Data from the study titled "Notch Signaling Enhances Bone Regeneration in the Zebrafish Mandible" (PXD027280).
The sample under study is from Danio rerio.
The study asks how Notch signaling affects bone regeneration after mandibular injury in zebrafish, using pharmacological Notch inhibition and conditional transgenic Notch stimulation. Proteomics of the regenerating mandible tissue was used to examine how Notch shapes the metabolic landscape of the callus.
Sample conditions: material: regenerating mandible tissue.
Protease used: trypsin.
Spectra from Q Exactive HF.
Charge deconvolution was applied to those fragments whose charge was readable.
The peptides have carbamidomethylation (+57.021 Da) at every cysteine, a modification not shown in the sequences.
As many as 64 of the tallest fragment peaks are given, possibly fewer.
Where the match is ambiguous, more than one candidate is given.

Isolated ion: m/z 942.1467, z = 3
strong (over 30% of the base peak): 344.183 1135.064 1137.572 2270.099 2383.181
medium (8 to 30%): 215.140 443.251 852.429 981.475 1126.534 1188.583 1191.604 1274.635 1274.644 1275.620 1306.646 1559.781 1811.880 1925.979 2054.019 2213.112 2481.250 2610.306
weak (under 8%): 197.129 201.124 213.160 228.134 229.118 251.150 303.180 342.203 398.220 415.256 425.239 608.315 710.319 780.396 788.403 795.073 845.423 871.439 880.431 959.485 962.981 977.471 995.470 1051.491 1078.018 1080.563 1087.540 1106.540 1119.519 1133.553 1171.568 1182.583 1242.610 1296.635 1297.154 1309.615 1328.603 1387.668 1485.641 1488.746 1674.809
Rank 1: TIEVIGGTELHDATIHGVEMLYAAQR (99%)
Mods: none; Monoisotopic mass: 2823.4225 Da; Backbone bonds with an ion: 19 of 25; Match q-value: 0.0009; Protein: Inter-alpha-trypsin inhibitor heavy chain H3 (itih3a.1, A0A8M1N625); Protein positions: 325-350; Order not fixed by the main ion series: T1-I2, T14-I15, M20-L21, Y22-A24, Q25-R26
Fragment assignments: {"197.13": "b2-H2O", "201.12": "internal-EV-CO", "213.16": "internal-VI", "215.14": "b2", "228.13": "internal-IGG", "229.12": "internal-EV", "251.15": "internal-LH", "303.18": "y2", "342.20": "internal-IEV", "344.18": "b3", "415.26": "a4", "425.24": "b4-H2O", "443.25": "b4", "608.32": "y5", "780.40": "y14++", "852.43": "y7", "962.98": "y17++", "981.48": "y8", "1078.02": "y19++", "1080.56": "y9", "1106.54": "y20++", "1126.53": "y21-NH3++", "1135.06": "y21++", "1137.57": "y10", "1182.58": "y22-H2O++", "1191.60": "y22++", "1274.64": "y11", "1296.64": "y24-H2O++", "1297.15": "y24-NH3++", "1488.75": "y13", "1559.78": "y14", "1674.81": "y15", "1811.88": "y16", "2054.02": "y18", "2481.25": "y23", "2610.31": "y24"}